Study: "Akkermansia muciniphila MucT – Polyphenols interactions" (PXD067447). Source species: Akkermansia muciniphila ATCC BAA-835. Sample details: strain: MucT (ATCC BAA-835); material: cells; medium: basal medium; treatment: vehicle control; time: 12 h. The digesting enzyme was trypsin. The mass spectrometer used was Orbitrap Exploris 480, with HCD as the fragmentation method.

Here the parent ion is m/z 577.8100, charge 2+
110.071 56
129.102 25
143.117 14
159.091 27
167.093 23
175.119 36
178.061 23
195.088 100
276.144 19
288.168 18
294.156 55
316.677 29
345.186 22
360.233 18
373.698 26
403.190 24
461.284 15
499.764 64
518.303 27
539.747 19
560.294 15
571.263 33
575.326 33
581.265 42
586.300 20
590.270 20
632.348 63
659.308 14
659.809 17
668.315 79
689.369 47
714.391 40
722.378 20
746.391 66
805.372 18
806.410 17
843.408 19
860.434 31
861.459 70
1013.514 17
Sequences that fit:
  GVHFKYTFR (99%)
Modified residues: none; Chemical formula: C56H79N15O12; Calculated monoisotopic mass: 1153.6033 Da; Error: +1.9 ppm; Explained intensity: 29%; Species: Akkermansia muciniphila; Neutral mass: 1153.605 Da
Marked peaks: immonium H at 110.071, a(2) at 129.102, y(1) at 175.119, b(3)-H2O at 276.144, b(3) at 294.156, y(7)(2+) at 499.764, y(4) at 586.300, y(5) at 714.391, y(6) at 861.459
Likely interfering peptide: GHVNYPHWSTVGLNGGGGGTGKR/4 at m/z 577.79, with b(2) at 195.088, y(3) at 360.233, y(4) at 461.284, y(5) at 518.303, b(5) at 571.263, y(6) at 575.326, y(7) at 632.348, b(6) at 668.315, y(8) at 689.369, y(9) at 746.391, b(7) at 805.372, y(10) at 860.434